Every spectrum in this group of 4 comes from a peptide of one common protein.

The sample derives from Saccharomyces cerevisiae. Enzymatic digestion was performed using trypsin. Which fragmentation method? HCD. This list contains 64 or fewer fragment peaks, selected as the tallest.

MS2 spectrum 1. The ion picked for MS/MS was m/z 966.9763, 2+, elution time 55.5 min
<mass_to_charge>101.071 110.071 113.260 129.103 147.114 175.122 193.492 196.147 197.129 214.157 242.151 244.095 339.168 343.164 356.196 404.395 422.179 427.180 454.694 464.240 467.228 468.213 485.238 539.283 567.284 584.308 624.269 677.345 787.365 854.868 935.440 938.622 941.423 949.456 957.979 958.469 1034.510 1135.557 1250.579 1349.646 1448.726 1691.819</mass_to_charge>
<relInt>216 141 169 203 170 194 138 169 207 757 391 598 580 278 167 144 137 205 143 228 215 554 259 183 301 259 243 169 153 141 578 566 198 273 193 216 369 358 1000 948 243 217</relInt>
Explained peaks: [(147.114, "y1 +K"), (464.240, "y4 +STE"), (677.345, "y6 +NV"), (935.440, "y8 +EE"), (1034.510, "y9 +V"), (1135.557, "y10 +T"), (1250.579, "y11 +D"), (1349.646, "y12 +V"), (1448.726, "y13 +V"), (1691.819, "y15 +NE"), (242.151, "b2 +QL"), (356.196, "b3 +N"), (485.238, "b4 +E"), (584.308, "b5 +V"), (129.103, "y1-H2O"), (339.168, "b3-NH3"), (467.228, "b4-H2O"), (468.213, "b4-NH3"), (567.284, "b5-NH3"), (101.071, "a1"), (214.157, "a2"), (957.979, "precursor-H2O 2+"), (958.469, "precursor-NH3 2+"), (244.095, "internal NE"), (343.164, "internal NEV")]
Match: QLNEVVDTVEENVSTEK
Chance of being right: 99%

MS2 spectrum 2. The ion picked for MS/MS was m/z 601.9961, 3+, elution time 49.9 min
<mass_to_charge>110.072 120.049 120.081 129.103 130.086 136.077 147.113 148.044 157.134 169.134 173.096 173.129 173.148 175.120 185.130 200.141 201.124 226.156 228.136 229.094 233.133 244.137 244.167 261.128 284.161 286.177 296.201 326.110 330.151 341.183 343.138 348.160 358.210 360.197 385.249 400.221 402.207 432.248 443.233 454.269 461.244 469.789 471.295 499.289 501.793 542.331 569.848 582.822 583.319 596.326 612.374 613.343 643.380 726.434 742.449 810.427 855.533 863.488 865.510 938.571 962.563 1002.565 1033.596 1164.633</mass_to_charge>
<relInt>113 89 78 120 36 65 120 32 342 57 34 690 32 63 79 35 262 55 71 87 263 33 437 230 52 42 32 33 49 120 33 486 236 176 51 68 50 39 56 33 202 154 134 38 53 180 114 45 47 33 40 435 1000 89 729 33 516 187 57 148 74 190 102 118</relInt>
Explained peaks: [(175.120, "y1 +R"), (613.343, "y5"), (726.434, "y6 +I"), (863.488, "y7 +H"), (432.248, "y7 2+"), (962.563, "y8 +V"), (1033.596, "y9 +A"), (1164.633, "y10 +M"), (582.822, "y10 2+"), (810.427, "y14 2+"), (185.130, "b2 +AI"), (596.326, "b11 2+"), (157.134, "a2"), (110.072, "imm. H"), (583.319, "y10 2+ isotope")]
Match: AINNNIMAVHIPNNLR
Chance of being right: 99%

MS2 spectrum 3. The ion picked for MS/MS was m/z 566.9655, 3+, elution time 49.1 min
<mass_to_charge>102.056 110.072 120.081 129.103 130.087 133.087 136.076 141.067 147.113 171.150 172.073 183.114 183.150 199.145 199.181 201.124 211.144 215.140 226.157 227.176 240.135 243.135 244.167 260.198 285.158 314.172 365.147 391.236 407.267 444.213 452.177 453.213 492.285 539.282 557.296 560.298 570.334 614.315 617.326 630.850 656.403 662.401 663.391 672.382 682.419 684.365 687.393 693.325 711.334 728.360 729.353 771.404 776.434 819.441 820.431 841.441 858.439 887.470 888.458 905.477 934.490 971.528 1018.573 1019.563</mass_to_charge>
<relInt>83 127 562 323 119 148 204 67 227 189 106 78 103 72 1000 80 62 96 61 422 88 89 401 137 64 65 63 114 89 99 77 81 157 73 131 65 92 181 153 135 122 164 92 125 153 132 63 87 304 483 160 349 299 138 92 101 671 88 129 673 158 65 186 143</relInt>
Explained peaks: [(147.113, "y1 +K"), (260.198, "y2 +L"), (407.267, "y3 +F"), (570.334, "y4 +Y"), (684.365, "y5 +N"), (771.404, "y6 +S"), (858.439, "y7 +S"), (971.528, "y8 +I"), (444.213, "b4"), (557.296, "b5 +L"), (614.315, "b6 +G"), (728.360, "b7 +N"), (841.441, "b8 +I"), (129.103, "y1-H2O"), (130.087, "y1-NH3"), (539.282, "b5-H2O"), (711.334, "b7-NH3"), (285.158, "internal LGN"), (314.172, "internal AEL"), (365.147, "internal SNY"), (452.177, "internal SSNY"), (102.056, "imm. E"), (120.081, "imm. F"), (136.076, "imm. Y")]
Match: KDAELGNISSNYFLK
Chance of being right: 99%

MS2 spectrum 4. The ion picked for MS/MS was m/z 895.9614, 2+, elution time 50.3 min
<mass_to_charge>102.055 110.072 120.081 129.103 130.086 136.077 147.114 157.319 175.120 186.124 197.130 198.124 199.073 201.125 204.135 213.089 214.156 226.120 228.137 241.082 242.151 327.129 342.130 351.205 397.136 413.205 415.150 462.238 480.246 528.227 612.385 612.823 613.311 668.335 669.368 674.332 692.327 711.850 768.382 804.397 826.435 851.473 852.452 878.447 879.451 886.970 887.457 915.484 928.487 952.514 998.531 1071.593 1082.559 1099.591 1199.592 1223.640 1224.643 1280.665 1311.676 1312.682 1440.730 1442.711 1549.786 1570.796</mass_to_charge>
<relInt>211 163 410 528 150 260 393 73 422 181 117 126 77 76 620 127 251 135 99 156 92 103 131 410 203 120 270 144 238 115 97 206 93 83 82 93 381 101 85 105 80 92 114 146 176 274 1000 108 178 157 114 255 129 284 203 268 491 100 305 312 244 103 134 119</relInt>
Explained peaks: [(147.114, "y1 +K"), (204.135, "y2 +G"), (351.205, "y3 +F"), (480.246, "y4 +E"), (692.327, "y6 +PD"), (1549.786, "y13"), (242.151, "b2 +QI"), (612.385, "b5 +TLR"), (952.514, "b8 +PEN"), (1099.591, "b9 +F"), (1311.676, "b11 +PD"), (1440.730, "b12 +E"), (129.103, "y1-H2O"), (130.086, "y1-NH3"), (186.124, "y2-H2O"), (462.238, "y4-H2O"), (1082.559, "b9-NH3"), (711.850, "b12-H2O 2+"), (214.156, "a2"), (1071.593, "a9"), (887.457, "precursor-NH3 2+"), (213.089, "internal PD"), (342.130, "internal PDE"), (102.055, "imm. E"), (120.081, "imm. F"), (1312.682, "b11 isotope")]
Match: QITLRPENFPDEFGK
Chance of being right: 99%

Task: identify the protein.
Ribosome assembly protein RSM22, mitochondrial (RSM22, P36056).

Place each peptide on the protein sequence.
AINNNIMAVHIPNNLR (87-102), QLNEVVDTVEENVSTEK (212-228), QITLRPENFPDEFGK (325-339), KDAELGNISSNYFLK (354-368).

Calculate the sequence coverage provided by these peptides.
Together they cover 63 out of 628 residues (10%).